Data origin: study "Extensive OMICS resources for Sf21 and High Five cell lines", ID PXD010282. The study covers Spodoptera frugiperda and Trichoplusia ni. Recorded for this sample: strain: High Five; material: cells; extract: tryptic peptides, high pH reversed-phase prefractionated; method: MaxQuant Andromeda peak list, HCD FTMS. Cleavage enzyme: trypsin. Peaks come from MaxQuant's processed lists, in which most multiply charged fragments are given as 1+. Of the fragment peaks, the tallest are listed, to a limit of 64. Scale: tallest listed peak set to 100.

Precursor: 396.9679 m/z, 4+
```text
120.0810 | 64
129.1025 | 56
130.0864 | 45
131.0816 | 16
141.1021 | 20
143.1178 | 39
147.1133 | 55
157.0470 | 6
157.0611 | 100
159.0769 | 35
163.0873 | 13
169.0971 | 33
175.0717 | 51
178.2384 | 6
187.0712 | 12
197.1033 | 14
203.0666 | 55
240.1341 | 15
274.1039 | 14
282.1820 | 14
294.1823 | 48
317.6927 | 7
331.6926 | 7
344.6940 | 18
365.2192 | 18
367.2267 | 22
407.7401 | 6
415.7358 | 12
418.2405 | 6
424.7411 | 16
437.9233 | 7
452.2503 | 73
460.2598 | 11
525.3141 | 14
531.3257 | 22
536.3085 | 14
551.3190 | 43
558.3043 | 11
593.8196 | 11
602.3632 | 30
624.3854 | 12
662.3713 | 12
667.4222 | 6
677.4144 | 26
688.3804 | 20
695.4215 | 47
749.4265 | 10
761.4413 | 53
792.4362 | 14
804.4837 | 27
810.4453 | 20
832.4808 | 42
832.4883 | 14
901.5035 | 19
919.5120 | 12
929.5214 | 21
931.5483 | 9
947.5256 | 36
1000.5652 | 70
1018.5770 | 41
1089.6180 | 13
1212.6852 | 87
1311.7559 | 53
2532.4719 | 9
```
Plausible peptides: {"SDAVGRPITHVSAFK": "99%"}
Modified residues: none | Calculated mass: 1583.8420 Da | Matched intensity: 41% | Bonds covered: 9 of 14 | Source protein: xanthine dehydrogenase (LOC113497732, A0A7E5VYN6) | Residues: 597-611 | Organism: Trichoplusia ni | Order not shown by the fragments: S1-D2, G5-T9
Peak annotations: imm F at 120.0810, y1-18 at 129.1025, y1-17 at 130.0864, y1 at 147.1133, a2 at 175.0717, b2 at 203.0666, b3 at 274.1039, y2 at 294.1823, y6(2+) at 344.6940, y3 at 365.2192, y12(3+) at 437.9233, y4 at 452.2503, y5 at 551.3190, b11-18(2+) at 558.3043, y6 at 688.3804, y11 at 1212.6852, y12 at 1311.7559